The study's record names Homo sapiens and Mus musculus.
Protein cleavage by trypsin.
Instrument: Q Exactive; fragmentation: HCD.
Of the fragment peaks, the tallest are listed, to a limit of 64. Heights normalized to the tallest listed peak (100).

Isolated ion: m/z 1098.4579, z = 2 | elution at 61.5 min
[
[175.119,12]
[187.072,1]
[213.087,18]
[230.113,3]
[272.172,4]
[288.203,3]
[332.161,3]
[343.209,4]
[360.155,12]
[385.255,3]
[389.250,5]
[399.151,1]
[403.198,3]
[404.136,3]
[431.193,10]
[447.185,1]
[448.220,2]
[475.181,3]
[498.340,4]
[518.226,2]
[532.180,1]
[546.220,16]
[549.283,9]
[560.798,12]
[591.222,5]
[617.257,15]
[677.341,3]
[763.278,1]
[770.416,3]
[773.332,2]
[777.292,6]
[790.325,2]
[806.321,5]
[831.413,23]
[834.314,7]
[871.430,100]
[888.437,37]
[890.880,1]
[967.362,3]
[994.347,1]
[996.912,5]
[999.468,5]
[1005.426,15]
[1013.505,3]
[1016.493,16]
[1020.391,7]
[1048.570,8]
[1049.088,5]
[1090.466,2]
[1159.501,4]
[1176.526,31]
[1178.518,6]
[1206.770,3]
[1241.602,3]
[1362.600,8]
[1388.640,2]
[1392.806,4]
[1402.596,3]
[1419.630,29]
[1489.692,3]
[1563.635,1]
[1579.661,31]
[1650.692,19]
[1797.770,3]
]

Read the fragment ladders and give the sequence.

The precursor is at m/z 1098.4579, its charge is 2+, and its neutral mass is 2194.901 Da.

y ladder, starting at 19.018 for water plus a proton, read from the C-terminus:
y1 175.119: +156.101 = R
y2 288.203: +113.084 = L/I
y3 389.250: +101.047 = T
y4 549.283: +160.033 = C(+57.02)
y5 677.341: +128.058 = Q
y7 831.413: +154.072 = possibly G + P
y8 888.437: +57.024 = G
y9 1016.493: +128.056 = Q
y10 1176.526: +160.033 = C(+57.02)
y11 1362.600: +186.074 = W
y12 1419.630: +57.030 = G
y13 1579.661: +160.031 = C(+57.02)
y14 1650.692: +71.031 = A
y15 1797.770: +147.078 = F
Interval from the last y ion to the full peptide (MH+): 398.14 = residues left unassigned

The b series is read from the N-terminus and starts from a proton (1.007):
b ion 187.072: +186.065 = possibly W, or A + D, or E + G
b ion 399.151: +212.079 = possibly D + P
b ion 546.220: +147.069 = F
b ion 617.257: +71.037 = A
b ion 777.292: +160.035 = C(+57.02)
b ion 834.314: +57.022 = G
b ion 1020.391: +186.077 = W

Together the steps give [186.065 Da][212.079 Da]FAC[Carbamidomethyl]GWC[Carbamidomethyl]QG[154.072 Da]QC[Carbamidomethyl]TLR, with each open stretch written as its mass. Any L could be I.

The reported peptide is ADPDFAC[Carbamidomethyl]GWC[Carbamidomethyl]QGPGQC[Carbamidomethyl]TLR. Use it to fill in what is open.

Gap 186.065 -> AD (186.064)
Gap 212.079 -> PD (212.080)
Gap 154.072 -> PG (154.074)
Total: 2194.898 Da calculated, 2194.901 Da from the precursor.

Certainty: almost certain
Fragment ions:
m/z 175.12: y(1)
m/z 187.07: b(2)
m/z 213.09: int. DP
m/z 288.20: y(2)
m/z 360.16: int. PDF
m/z 389.25: y(3)
m/z 399.15: b(4)
m/z 404.14: int. C[Carbamidomethyl]GW
m/z 431.19: int. PDFA
m/z 475.18: int. DPDF
m/z 518.23: a(5)
m/z 546.22: b(5)
m/z 549.28: y(4)
m/z 591.22: int. PDFAC[Carbamidomethyl]
m/z 617.26: b(6)
m/z 677.34: y(5)
m/z 777.29: b(7)
m/z 790.33: y(13)^2+
m/z 831.41: y(7)
m/z 834.31: b(8)
m/z 888.44: y(8)
m/z 890.88: y(15)-NH3^2+
m/z 996.91: y(17)-NH3^2+
m/z 999.47: y(9)-NH3
m/z 1005.43: y(17)^2+
m/z 1016.49: y(9)
m/z 1020.39: b(9)
m/z 1159.50: y(10)-NH3
m/z 1176.53: y(10)
m/z 1362.60: y(11)
m/z 1402.60: y(12)-NH3
m/z 1419.63: y(12)
m/z 1579.66: y(13)
m/z 1650.69: y(14)
m/z 1797.77: y(15)